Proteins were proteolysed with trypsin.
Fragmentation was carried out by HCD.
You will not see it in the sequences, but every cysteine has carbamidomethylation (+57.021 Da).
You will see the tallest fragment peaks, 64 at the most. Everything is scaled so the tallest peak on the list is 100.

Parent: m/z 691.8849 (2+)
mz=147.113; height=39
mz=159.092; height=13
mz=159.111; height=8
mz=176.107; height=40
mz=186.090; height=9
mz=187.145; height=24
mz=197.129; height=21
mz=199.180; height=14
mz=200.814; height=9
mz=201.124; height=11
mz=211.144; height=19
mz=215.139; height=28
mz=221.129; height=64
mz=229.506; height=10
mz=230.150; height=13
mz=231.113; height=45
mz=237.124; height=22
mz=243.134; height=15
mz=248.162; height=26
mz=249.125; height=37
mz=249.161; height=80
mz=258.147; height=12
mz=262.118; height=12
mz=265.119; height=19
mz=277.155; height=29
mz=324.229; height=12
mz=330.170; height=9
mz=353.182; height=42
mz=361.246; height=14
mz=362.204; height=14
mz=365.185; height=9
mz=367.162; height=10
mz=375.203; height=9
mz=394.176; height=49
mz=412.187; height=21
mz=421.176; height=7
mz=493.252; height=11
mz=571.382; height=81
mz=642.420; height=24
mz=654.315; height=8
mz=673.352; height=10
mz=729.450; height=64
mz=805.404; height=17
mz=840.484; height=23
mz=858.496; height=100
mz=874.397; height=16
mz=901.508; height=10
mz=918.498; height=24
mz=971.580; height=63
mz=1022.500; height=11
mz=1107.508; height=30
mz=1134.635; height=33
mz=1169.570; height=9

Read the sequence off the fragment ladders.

For the precursor at m/z 691.8849 in charge state 2+, the neutral mass is 1381.755 Da.

The y-ion series, read from the C-terminus, with a start of 19.018 (water plus a proton):
y1 147.113: +128.095 = K
y2 248.162: +101.049 = T
y3 361.246: +113.084 = L/I
y5 571.382: +210.136 = a gap (could be L/I + P, in either order)
y6 642.420: +71.038 = A
y7 729.450: +87.030 = S
y8 858.496: +129.046 = E
y9 971.580: +113.084 = L/I
y10 1134.635: +163.055 = Y
Final y -> MH+: 248.13 = a gap (could be F + T, in either order)

b series from the N-terminal end, starting value H+ (1.007):
b2 249.125: +248.118 = a gap (could be F + T, in either order)
b3 412.187: +163.062 = Y
b5 654.315: +242.128 = a gap (could be E + L/I, or K + N, in either order)

Sequence with mass gaps: [248.118]YLESA[210.136]LTK. L stands for leucine or isoleucine, which have the same mass.

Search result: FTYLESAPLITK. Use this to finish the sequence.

FT accounts for the 248.118 gap (calc. 248.116).
PL accounts for the 210.136 gap (calc. 210.137).
Whole peptide: calculated 1381.749 Da, measured 1381.755.

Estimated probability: 0.99
Peak annotations:
m/z 147.113: y1 +K
m/z 248.162: y2 +T
m/z 361.246: y3 +I
m/z 571.382: y5 +PL
m/z 642.420: y6 +A
m/z 729.450: y7 +S
m/z 858.496: y8 +E
m/z 971.580: y9 +L
m/z 1134.635: y10 +Y
m/z 249.125: b2 +FT
m/z 412.187: b3 +Y
m/z 654.315: b5 +LE
m/z 230.150: y2-H2O
m/z 840.484: y8-H2O
m/z 231.113: b2-H2O
m/z 394.176: b3-H2O
m/z 221.129: a2
m/z 187.145: IT-CO internal
m/z 197.129: IT-H2O internal
m/z 211.144: PL internal
m/z 215.139: IT internal
m/z 237.124: TY-CO internal
m/z 243.134: LE internal
m/z 249.161: YL-CO internal
m/z 265.119: TY internal
m/z 277.155: YL internal
m/z 324.229: PLI internal